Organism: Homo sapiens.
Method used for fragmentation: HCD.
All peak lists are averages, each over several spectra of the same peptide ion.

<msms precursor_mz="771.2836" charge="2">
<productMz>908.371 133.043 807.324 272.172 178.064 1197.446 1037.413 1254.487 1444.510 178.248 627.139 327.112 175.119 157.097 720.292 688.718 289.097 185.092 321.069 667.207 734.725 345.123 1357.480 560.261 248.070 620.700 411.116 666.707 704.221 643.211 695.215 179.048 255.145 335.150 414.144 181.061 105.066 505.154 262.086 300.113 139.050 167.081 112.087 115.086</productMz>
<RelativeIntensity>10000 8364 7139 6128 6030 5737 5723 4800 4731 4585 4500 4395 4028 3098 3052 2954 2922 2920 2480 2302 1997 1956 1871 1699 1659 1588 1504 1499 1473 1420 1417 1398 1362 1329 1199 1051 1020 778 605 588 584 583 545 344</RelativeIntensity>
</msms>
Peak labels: 175.119: y1+, 272.172: y2+, 560.261: y4+, 720.292: y5+, 807.324: y6+, 908.371: y7+, 1037.413: y8+, 1197.446: y9+, 1357.480: y10+, 1444.510: y11+, 185.092: b2+, 345.123: b3+, 505.154: b4+, 255.145: y2-NH3+, 167.081: b2-H2O+, 327.112: b3-H2O+, 157.097: a2+, 248.070: internal SC[+57.0215], 289.097: internal C[+57.0215]Q, 321.069: internal C[+57.0215]C[+57.0215], 112.087: imm. R-NH3, 133.043: imm. C(cam)
Match: PSC[+57.0215]C[+57.0215]ETSC[+57.0215]C[+57.0215]QPR
ID confidence: confident
Matched intensity: 65%; Source protein: Keratin-associated protein 1-5 (KRTAP1-5, Q9BYS1); Position in protein: 27-38; Order not shown by the fragments: C9-Q10